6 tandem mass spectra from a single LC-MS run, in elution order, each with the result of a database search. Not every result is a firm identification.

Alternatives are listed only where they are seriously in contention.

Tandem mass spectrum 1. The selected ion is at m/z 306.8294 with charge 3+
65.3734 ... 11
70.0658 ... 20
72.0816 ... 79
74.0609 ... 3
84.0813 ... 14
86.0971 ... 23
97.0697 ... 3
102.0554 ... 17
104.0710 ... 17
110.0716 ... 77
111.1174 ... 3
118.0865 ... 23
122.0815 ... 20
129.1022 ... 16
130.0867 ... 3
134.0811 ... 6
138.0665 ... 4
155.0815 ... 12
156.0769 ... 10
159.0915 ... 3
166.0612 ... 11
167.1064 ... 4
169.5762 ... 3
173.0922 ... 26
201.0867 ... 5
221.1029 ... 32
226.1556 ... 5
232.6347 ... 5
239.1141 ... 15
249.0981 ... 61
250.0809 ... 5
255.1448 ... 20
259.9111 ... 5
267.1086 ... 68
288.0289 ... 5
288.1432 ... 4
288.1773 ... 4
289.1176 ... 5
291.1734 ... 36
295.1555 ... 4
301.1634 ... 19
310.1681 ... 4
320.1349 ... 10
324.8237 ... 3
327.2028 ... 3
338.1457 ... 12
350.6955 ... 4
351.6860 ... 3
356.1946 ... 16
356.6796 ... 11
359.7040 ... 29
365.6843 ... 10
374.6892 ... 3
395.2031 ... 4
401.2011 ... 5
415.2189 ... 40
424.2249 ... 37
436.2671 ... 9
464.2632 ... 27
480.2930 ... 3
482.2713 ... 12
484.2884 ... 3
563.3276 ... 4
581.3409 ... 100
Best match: none found

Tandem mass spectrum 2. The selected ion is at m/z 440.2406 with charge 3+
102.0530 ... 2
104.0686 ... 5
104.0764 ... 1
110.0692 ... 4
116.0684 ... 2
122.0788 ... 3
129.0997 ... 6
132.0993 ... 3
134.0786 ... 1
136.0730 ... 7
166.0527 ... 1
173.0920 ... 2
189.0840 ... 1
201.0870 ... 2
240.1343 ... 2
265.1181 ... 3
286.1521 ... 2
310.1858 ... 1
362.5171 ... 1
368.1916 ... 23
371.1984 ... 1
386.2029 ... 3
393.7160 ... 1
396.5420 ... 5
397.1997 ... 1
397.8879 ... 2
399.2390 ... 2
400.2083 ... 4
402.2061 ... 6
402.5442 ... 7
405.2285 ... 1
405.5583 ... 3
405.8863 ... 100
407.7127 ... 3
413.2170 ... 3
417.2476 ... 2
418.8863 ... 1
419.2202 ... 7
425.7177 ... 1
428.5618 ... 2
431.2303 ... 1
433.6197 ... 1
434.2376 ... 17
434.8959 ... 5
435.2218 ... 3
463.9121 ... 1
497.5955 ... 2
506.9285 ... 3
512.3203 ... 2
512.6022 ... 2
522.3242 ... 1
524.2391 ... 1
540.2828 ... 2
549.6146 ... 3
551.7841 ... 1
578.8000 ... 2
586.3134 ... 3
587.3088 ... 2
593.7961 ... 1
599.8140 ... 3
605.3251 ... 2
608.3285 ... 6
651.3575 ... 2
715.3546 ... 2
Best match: no reliable match

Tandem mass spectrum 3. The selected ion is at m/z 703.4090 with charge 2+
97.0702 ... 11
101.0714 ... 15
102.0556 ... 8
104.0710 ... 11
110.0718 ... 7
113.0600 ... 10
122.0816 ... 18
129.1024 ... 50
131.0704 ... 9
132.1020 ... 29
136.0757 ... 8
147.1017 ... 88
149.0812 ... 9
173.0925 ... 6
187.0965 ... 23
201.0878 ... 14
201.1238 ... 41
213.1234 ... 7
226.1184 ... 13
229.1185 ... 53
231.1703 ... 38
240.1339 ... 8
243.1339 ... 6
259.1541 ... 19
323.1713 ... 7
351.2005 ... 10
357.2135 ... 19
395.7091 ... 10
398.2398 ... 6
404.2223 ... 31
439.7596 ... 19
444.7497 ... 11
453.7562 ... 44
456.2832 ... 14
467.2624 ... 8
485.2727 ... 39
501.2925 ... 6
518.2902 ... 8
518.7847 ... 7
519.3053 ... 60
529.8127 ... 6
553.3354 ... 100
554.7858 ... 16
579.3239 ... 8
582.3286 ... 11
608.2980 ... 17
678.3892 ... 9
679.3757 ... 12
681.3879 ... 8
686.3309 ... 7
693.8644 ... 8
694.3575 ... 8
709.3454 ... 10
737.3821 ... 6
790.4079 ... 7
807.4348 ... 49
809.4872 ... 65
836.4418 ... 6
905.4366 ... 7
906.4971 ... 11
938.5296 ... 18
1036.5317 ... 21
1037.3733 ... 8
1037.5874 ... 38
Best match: none found

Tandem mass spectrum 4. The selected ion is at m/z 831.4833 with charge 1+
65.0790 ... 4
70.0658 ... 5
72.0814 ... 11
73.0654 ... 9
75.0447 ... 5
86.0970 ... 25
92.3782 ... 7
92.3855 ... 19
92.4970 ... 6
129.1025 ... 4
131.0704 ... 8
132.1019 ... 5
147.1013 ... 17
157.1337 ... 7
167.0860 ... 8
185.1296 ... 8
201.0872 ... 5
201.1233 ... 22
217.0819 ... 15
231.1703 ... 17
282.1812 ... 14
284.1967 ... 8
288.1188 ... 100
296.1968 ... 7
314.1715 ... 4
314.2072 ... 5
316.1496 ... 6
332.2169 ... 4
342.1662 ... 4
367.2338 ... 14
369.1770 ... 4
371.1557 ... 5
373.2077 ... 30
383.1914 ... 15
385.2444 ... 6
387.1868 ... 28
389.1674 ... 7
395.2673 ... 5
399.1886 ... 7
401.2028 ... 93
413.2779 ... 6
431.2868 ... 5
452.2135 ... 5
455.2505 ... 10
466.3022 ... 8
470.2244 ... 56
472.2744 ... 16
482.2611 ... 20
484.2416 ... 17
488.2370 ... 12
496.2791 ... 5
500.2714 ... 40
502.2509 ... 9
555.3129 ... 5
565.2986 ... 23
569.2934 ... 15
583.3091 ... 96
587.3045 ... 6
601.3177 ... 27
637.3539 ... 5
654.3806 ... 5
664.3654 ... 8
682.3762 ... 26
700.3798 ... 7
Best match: SEAIVTVI
Estimated probability: 0.95
Annotated peaks: 132.10 -> y1 | 231.17 -> y2 | 332.22 -> y3 | 431.29 -> y4 | 217.08 -> b2 | 288.12 -> b3 | 401.20 -> b4 | 500.27 -> b5 | 601.32 -> b6 | 314.21 -> y3-H2O | 413.28 -> y4-H2O | 383.19 -> b4-H2O | 482.26 -> b5-H2O | 583.31 -> b6-H2O | 682.38 -> b7-H2O | 373.21 -> a4 | 472.27 -> a5 | 157.13 -> int AI-CO | 185.13 -> int AI | 201.09 -> int EA | 201.12 -> int VT | 284.20 -> int AIV | 314.17 -> int EAI | 385.24 -> int AIVT | 72.08 -> imm(V) | 86.10 -> imm(L/I)

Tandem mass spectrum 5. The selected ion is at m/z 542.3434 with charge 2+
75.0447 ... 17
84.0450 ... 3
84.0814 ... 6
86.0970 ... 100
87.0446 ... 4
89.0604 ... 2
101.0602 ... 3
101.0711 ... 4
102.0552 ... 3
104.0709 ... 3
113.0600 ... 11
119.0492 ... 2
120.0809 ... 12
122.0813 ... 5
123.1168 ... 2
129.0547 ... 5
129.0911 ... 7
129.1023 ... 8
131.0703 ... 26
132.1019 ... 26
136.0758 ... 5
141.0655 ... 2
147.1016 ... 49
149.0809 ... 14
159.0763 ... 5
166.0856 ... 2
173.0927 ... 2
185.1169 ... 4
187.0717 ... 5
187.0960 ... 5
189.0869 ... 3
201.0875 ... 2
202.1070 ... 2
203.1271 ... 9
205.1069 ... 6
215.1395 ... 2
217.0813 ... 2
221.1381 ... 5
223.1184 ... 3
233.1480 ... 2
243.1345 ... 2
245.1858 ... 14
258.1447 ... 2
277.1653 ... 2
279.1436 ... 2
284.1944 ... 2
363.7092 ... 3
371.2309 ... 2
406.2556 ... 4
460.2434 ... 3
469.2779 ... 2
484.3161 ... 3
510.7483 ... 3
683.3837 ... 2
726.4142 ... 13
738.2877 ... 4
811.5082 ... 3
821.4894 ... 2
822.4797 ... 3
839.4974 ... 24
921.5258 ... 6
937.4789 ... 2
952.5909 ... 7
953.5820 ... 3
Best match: KELLGQGLLL
Estimated probability: 0.90
Annotated peaks: 132.10 -> y1 | 245.19 -> y2 | 258.14 -> b2 | 371.23 -> b3 | 484.32 -> b4 | 726.41 -> b7 | 363.71 -> b7^2 | 839.50 -> b8 | 952.59 -> b9 | 821.49 -> b8-H2O | 822.48 -> b8-NH3 | 811.51 -> a8 | 215.14 -> int EL-CO | 243.13 -> int EL | 284.19 -> int LLG | 84.05 -> imm(E-H2O) | 84.08 -> imm(K-NH3) | 86.10 -> imm(L/I) | 101.07 -> imm(Q) | 102.06 -> imm(E)

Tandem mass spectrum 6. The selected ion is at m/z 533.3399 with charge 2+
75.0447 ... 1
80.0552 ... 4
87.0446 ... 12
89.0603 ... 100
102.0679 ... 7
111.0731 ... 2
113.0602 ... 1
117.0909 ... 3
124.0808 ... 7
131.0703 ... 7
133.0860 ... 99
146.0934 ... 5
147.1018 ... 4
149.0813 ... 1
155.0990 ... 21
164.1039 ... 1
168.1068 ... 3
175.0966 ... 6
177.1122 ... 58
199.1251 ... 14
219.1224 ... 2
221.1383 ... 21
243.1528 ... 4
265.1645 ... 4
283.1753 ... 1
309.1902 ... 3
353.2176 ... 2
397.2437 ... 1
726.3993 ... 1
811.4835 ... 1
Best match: unknown

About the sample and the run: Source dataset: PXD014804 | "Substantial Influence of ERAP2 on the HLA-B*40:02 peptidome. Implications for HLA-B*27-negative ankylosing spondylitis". The sample originates from Homo sapiens. Recorded for this sample: strain: HMy2.C1R transfected with HLA-B*40:02; material: B lymphoblastoid cells; extract: HLA class I-bound peptides (W6/32 immunoaffinity, acid elution). There was no protease digestion in this experiment. The instrument was Q Exactive, and the fragmentation method was HCD.